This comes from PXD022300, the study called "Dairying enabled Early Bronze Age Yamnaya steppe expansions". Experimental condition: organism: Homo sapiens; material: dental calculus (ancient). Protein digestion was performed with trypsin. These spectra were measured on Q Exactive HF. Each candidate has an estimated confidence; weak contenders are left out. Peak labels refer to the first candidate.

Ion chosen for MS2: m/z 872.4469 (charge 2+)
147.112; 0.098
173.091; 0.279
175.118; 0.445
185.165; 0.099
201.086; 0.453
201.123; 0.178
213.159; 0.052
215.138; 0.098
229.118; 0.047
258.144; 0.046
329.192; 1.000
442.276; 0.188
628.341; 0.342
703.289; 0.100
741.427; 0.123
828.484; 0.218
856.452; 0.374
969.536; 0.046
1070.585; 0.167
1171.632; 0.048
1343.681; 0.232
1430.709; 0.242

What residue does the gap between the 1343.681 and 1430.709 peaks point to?
The residue matching the gap of 87.028 is serine (S), residue mass 87.032.

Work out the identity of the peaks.
175.12,y1 +R
329.19,y3 +PG
442.28,y4 +I
628.34,y6 +GE
741.43,y7 +L
856.45,y8 +D
969.54,y9 +I
1070.59,y10 +T
1171.63,y11 +T
1343.68,y13 +DG
1430.71,y14 +S
201.09,b2 +AE
173.09,a2
201.12,internal LS
215.14,internal TI
229.12,internal ID

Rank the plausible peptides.
- AELSDGTTIDLGEIPGR: 90%

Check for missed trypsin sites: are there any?
No missed sites.